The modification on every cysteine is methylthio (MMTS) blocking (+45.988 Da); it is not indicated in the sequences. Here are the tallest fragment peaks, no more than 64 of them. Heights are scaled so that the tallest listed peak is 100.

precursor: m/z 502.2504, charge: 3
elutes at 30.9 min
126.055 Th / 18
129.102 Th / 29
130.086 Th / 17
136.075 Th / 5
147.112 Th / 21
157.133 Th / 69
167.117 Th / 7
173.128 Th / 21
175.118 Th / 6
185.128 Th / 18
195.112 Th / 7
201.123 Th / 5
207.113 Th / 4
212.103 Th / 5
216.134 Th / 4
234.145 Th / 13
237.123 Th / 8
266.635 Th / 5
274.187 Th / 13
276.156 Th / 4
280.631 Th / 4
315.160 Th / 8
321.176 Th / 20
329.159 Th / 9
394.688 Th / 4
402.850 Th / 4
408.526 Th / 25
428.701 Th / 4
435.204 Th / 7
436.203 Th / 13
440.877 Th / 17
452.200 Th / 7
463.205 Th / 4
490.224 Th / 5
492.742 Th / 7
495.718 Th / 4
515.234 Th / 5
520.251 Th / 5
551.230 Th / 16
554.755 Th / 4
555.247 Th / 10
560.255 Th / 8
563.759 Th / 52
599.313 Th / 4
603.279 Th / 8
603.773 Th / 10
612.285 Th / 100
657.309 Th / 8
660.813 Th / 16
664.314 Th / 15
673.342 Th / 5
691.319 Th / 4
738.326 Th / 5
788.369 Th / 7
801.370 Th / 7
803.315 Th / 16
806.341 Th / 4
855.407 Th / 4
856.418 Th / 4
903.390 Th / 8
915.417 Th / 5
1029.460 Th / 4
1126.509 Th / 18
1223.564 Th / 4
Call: ALPPPNNHIDDSSK, 0.99
PTMs: none
Molecular formula: C64H101N19O23
Precursor error: -1.6 ppm
Intensity explained: 74%
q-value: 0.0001
From protein: Uncharacterized protein (AXG93_593s1040, A0A176WP54)
Measured neutral mass: 1503.729 Da
Stretches of unproven order: A1-L2
Peak labels:
  129.102 y1-18
  130.086 y1-17
  147.112 y1
  157.133 a2
  167.117 b2-18
  185.128 b2
  195.112 int PP
  212.103 int PN
  216.134 y2-18
  234.145 y2
  321.176 y3
  408.526 y11^3
  436.203 y4
  440.877 y12^3
  463.205 int PNNH
  515.234 y9^2
  520.251 int PPPNN
  551.230 y5
  554.755 y10-18^2
  555.247 y10-17^2
  560.255 int PPNNH
  563.759 y10^2
  603.279 y11-18^2
  603.773 y11-17^2
  612.285 y11^2
  657.309 int PPPNNH
  660.813 y12^2
  664.314 y6
  673.342 int PPNNHI
  691.319 int PNNHID
  801.370 y7
  915.417 y8
  1029.460 y9
  1126.509 y10
  1223.564 y11

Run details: Species of origin: Marchantia polymorpha. Digestion was done with trypsin. Instrument and fragmentation method: Orbitrap Exploris 480, HCD.